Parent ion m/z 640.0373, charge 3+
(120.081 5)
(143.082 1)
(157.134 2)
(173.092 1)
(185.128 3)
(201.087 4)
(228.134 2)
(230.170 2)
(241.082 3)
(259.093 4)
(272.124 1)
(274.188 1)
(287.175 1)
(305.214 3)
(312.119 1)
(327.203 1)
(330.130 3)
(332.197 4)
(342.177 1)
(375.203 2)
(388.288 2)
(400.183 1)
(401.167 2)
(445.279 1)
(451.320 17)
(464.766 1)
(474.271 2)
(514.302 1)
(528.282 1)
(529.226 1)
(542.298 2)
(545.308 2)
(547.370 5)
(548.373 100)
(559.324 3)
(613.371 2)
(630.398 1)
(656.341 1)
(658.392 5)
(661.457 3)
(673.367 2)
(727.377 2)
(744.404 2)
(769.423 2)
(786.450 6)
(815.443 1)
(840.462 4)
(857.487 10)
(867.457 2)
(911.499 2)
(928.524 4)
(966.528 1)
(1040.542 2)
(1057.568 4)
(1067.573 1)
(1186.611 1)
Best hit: LAFLNVQAAEEALPK[+304.2071], 0.99
Formula: C82[13C]7H145N19[15N]2O25
Share of listed intensity explained: 86%
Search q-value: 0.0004
Order taken from the database: L1-A2
Peak identities:
* 120.081 = immonium F
* 143.082 = internal AA
* 157.134 = a2
* 173.092 = internal AE-CO
* 185.128 = b2
* 201.087 = internal AE
* 228.134 = internal LN
* 241.082 = internal EE-H2O
* 259.093 = internal EE
* 272.124 = internal AAE
* 305.214 = intact tag
* 312.119 = internal AEE-H2O
* 327.203 = internal LNV
* 330.130 = internal AEE
* 332.197 = b3
* 342.177 = internal NVQ
* 375.203 = internal FLN
* 400.183 = internal QAAE
* 401.167 = internal AAEE
* 445.279 = b4
* 451.320 = y1
* 474.271 = internal FLNV
* 542.298 = b5-NH3
* 548.373 = y2
* 559.324 = b5
* 630.398 = a6
* 658.392 = b6
* 661.457 = y3
* 769.423 = b7-NH3
* 786.450 = b7
* 840.462 = b8-NH3
* 857.487 = b8
* 911.499 = b9-NH3
* 928.524 = b9
* 1040.542 = b10-NH3
* 1057.568 = b10
* 1186.611 = b11

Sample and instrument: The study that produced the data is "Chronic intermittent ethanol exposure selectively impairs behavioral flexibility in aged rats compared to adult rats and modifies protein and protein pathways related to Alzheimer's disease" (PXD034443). The biological source of the sample is Rattus norvegicus. Experimental condition: material: hippocampus; time: young adult (8 weeks old at start); tmt mix: ethanol gavage and water gavage rats; fraction: 3. Protein digestion was performed with trypsin. What were the spectra measured on? Q Exactive HF.